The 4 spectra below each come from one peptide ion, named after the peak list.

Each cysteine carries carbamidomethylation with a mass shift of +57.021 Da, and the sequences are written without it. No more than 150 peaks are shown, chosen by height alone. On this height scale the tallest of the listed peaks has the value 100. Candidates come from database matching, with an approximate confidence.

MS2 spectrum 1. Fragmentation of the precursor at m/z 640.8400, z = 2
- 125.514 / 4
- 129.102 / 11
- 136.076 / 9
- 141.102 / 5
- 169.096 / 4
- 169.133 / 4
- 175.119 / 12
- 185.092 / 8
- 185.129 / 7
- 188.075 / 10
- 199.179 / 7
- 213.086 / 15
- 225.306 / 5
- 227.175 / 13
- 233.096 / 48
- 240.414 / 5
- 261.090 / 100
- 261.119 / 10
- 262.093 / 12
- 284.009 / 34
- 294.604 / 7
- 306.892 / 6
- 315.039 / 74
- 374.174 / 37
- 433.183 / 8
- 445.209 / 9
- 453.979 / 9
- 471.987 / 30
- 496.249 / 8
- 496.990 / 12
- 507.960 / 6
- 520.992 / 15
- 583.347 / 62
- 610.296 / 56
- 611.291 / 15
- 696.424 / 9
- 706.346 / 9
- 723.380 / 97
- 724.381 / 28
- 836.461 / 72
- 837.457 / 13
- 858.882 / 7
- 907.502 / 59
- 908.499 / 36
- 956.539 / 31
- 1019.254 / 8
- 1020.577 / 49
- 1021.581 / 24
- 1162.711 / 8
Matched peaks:
b2 261.090
y6 723.380
y7 836.461
y8 907.502
y5 610.296
y9 1020.577
a2 233.096
b3 374.174
y8 iso1 908.499
y6 iso1 724.381
y9 iso1 1021.581
internal IL 227.175
y7 iso1 837.457
y1 175.119
b2 iso1 262.093
b4 445.209
y6-NH3 706.346
Imm-Y 136.076
y4 496.249
internal IL-CO 199.179
internal LA 185.129
Sequence: MELAILNGTYR (prob. 99%)
Molecular formula: C56H93N15O17S
Calculated mass: 1279.6595 Da
Mass error: +4.7 ppm

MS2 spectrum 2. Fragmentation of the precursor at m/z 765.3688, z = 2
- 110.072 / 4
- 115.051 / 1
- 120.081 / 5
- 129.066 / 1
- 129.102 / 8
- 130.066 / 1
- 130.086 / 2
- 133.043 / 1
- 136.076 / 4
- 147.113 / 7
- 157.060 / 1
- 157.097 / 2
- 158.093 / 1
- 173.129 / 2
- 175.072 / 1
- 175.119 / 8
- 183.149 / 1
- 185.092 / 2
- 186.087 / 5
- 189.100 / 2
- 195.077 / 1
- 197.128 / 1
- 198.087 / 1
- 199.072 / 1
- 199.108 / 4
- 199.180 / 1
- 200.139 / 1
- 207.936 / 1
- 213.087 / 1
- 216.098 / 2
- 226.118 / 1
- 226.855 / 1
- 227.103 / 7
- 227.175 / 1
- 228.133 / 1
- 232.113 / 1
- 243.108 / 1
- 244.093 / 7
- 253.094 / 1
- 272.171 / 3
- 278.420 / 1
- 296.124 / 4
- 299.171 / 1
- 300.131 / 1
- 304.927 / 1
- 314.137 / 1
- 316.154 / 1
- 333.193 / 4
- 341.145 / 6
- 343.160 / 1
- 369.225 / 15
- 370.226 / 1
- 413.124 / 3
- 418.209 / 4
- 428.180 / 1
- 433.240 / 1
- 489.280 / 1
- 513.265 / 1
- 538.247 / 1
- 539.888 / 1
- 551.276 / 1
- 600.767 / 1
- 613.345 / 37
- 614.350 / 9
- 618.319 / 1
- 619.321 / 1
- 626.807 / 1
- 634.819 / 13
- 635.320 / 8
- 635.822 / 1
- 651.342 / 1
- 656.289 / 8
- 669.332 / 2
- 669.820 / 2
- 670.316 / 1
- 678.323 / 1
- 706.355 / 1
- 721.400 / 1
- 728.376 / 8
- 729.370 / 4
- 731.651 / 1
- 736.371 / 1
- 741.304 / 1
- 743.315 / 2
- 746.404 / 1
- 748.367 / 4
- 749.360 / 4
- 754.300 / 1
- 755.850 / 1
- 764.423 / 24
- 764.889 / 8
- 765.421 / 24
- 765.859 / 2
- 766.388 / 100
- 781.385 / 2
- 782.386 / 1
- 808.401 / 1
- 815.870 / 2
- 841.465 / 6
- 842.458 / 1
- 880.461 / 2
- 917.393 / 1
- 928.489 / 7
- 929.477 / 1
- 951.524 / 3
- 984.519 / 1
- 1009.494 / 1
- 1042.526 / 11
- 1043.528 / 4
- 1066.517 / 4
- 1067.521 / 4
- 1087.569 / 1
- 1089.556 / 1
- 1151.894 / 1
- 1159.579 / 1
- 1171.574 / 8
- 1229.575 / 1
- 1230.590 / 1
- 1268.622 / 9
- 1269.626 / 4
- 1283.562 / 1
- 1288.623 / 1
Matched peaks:
y5 613.345
y3 369.225
y11²⁺ 634.819
y9 1042.526
y11 1268.622
y5 iso1 614.350
y1 175.119
internal PENSLD 656.289
y11²⁺ iso1 635.320
y6 728.376
y10 1171.574
internal PE 227.103
b3-H2O 244.093
y8 928.489
y7 841.465
b4-H2O 341.145
Imm-F 120.081
y9 iso1 1043.528
y11 iso1 1269.626
internal PE-CO 199.108
internal SPE-H2O 296.124
y2 272.171
internal SP 185.092
y12-H2O²⁺ 669.332
y12-NH3²⁺ 669.820
internal SP-CO 157.097
b2 175.072
y3 iso1 370.226
internal DP 213.087
internal SPEN 428.180
y11²⁺ iso2 635.822
b2-H2O 157.060
internal SPE 314.137
y12-NH3²⁺ iso1 670.316
b9 917.393
y1-NH3 158.093
Sequence: SSSPENSLDPFPPR (prob. 99%)
Molecular formula: C66H100N18O24
Calculated mass: 1528.7158 Da
Mass error: +4.7 ppm

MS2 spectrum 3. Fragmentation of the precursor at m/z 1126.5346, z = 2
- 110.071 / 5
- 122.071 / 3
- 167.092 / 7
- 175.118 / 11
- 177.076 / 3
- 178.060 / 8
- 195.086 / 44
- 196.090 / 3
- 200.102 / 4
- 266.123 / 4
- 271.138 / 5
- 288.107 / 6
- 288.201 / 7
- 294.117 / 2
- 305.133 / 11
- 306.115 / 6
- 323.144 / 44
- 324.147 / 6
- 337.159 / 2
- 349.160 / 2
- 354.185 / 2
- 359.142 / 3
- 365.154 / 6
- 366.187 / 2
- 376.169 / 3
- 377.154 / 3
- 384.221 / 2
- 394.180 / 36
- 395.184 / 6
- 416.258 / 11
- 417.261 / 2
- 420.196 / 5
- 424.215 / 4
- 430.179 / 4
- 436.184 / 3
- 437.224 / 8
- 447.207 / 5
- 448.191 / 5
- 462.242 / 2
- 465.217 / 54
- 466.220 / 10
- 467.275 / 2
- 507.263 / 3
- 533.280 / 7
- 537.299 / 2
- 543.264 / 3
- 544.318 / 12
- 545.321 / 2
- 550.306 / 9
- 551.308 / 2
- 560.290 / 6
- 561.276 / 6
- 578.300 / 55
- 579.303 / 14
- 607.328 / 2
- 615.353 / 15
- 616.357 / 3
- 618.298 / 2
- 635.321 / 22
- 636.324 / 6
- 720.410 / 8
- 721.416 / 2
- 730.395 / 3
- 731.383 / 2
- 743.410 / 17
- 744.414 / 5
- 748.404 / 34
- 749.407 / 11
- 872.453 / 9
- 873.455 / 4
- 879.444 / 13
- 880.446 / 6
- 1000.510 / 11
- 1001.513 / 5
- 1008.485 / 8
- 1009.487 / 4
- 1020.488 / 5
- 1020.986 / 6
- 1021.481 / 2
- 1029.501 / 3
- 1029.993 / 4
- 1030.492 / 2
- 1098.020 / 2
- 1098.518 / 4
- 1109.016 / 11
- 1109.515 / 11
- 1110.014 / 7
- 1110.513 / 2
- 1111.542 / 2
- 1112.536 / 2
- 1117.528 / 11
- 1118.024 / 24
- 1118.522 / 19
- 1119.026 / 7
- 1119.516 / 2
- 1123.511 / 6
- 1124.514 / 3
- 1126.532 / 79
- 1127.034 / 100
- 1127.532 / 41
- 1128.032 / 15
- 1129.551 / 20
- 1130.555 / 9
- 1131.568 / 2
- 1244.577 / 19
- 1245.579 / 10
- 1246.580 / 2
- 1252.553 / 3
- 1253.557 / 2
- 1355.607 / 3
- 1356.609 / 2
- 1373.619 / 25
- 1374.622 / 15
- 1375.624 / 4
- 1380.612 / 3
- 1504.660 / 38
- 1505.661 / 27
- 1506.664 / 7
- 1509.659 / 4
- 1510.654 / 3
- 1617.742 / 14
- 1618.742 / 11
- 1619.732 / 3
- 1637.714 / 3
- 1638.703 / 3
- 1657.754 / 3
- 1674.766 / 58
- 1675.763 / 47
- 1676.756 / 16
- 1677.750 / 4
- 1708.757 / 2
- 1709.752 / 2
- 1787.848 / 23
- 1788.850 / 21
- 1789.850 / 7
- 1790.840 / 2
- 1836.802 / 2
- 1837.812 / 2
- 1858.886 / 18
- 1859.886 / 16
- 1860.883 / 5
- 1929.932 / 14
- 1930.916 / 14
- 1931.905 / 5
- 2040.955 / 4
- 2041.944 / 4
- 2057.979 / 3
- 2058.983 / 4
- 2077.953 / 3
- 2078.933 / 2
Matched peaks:
prec²⁺ iso1 1127.034
prec²⁺ 1126.532
y14 1674.766
b6 578.300
b5 465.217
y14 iso1 1675.763
b2 195.086
b3 323.144
prec²⁺ iso2 1127.532
y12 1504.660
b4 394.180
b8 748.404
y12 iso1 1505.661
y11 1373.619
prec-NH3²⁺ 1118.024
y15 1787.848
b7 635.321
y15 iso1 1788.850
prec-NH3²⁺ iso1 1118.522
y10 1244.577
y16 1858.886
y14 iso2 1676.756
y16 iso1 1859.886
prec²⁺ iso3 1128.032
y11 iso1 1374.622
b6 iso1 579.303
y17 1929.932
y13 1617.742
b9 879.444
b8 iso1 749.407
y13 iso1 1618.742
b3-H2O 305.133
prec-H2O²⁺ 1117.528
y10 iso1 1245.579
b5 iso1 466.220
a6 550.306
a5 437.224
b10 1008.485
a8 720.410
y12 iso2 1506.664
prec-NH3²⁺ iso2 1119.026
a2 167.092
y15 iso2 1789.850
b6-NH3 561.276
b3-NH3 306.115
b9 iso1 880.446
b6-H2O 560.290
b7 iso1 636.324
b3 iso1 324.147
b4 iso1 395.184
y18-H2O²⁺ iso1 1020.986
internal QAA 271.138
y16 iso2 1860.883
Imm-H 110.071
b5-NH3 448.191
y18-H2O²⁺ 1020.488
b5-H2O 447.207
internal QA 200.102
y18 iso1 2058.983
y14 iso3 1677.750
b10 iso1 1009.487
internal HQ 266.123
y11 iso2 1375.624
y19²⁺ iso1 1098.518
y18-NH3 2040.955
y18-NH3 iso1 2041.944
y18 2057.979
b4-NH3 377.154
y13 iso2 1619.732
y14-NH3 1657.754
b2-H2O 177.076
y11-H2O 1355.607
b2 iso1 196.090
b8-H2O 730.395
b4-H2O 376.169
y18²⁺ 1029.501
y19²⁺ 1098.020
b8-NH3 731.383
a8 iso1 721.416
b7-NH3 618.298
y15 iso3 1790.840
a6 iso1 551.308
y10 iso2 1246.580
a4 366.187
internal HQA 337.159
y11-H2O iso1 1356.609
y18-H2O²⁺ iso2 1021.481
a7 607.328
internal QAAL 384.221
Sequence: GHQAALGLMER(cit)DQDRGQQLQ (prob. 85%); GHQAALGLMERDQDR(cit)GQQLQ (prob. 15%)
The site of the modification is ambiguous.
Molecular formula: C91H150N32O33S
Calculated mass: 2251.0764 Da
Mass error: -9.6 ppm

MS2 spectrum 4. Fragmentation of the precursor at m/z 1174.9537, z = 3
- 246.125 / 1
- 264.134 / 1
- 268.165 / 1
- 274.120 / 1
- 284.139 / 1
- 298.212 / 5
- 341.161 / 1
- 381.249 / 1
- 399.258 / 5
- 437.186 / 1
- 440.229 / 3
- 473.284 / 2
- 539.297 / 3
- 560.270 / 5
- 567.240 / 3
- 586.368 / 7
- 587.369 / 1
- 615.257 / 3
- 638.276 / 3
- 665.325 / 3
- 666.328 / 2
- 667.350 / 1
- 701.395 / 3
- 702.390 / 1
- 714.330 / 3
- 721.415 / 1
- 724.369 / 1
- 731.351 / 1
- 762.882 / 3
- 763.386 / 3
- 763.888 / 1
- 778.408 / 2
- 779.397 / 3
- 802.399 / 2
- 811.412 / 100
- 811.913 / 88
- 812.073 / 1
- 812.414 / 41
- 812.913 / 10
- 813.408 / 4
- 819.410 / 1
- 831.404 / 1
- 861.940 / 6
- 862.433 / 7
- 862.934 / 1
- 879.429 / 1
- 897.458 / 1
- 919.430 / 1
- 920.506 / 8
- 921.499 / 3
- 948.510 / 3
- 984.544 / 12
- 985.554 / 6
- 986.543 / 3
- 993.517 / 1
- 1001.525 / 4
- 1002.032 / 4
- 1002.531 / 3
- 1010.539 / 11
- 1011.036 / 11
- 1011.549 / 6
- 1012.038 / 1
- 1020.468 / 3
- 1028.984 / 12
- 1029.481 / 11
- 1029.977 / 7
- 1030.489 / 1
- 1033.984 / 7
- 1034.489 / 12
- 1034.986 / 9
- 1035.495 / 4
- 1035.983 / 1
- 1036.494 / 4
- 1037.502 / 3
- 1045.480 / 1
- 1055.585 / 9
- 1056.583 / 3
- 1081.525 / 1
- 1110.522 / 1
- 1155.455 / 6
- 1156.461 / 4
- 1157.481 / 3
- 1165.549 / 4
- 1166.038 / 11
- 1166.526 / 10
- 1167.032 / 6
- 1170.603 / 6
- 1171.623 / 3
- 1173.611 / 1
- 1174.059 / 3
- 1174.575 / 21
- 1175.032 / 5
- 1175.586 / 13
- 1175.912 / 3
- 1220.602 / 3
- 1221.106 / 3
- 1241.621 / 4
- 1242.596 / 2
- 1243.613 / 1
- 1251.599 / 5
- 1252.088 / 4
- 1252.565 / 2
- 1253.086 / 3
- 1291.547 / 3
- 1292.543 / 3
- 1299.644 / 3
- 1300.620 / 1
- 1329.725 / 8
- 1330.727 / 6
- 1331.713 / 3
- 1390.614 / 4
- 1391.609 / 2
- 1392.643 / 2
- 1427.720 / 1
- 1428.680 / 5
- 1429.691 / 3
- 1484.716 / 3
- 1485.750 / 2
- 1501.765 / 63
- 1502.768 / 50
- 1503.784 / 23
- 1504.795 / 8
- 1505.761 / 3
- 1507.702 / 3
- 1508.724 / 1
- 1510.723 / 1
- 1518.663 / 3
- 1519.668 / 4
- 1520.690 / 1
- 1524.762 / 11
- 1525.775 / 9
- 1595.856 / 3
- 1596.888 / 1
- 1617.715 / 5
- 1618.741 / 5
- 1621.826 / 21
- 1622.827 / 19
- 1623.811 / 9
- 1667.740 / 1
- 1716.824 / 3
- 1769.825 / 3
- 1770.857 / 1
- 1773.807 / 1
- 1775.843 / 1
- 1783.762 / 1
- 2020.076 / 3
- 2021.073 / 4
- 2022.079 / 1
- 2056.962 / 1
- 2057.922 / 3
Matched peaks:
y15²⁺ 811.412
y15²⁺ iso1 811.913
y15²⁺ iso2 812.414
y15 1621.826
y15 iso1 1622.827
y9 984.544
y14 1524.762
y19²⁺ iso1 1011.036
y19²⁺ 1010.539
y15²⁺ iso3 812.913
y14 iso1 1525.775
y10 1055.585
y5 586.368
y16²⁺ 861.940
y11 1170.603
y9 iso1 985.554
internal ILA 298.212
internal ILAT 399.258
y19-H2O²⁺ 1001.525
y19 iso1 2021.073
y19-H2O²⁺ iso1 1002.032
y19 2020.076
y12 1299.644
internal PPQEDA 638.276
y19-H2O²⁺ iso2 1002.531
y10 iso1 1056.583
y14²⁺ 762.882
internal PPQED 567.240
y14²⁺ iso1 763.386
y6 701.395
y15-H2O²⁺ 802.399
y4 473.284
y13 1427.720
y19 iso2 2022.079
y17²⁺ 897.458
y5 iso1 587.369
y14²⁺ iso2 763.888
Sequence: (ac)-QEIYSQIQSKKKILATPPQEDAPSVDIANIR (prob. 90%)
Molecular formula: C155H256N42O51
Calculated mass: 3521.8730 Da
Mass error: -9.6 ppm

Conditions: Derived from Homo sapiens. Fragmentation method: HCD.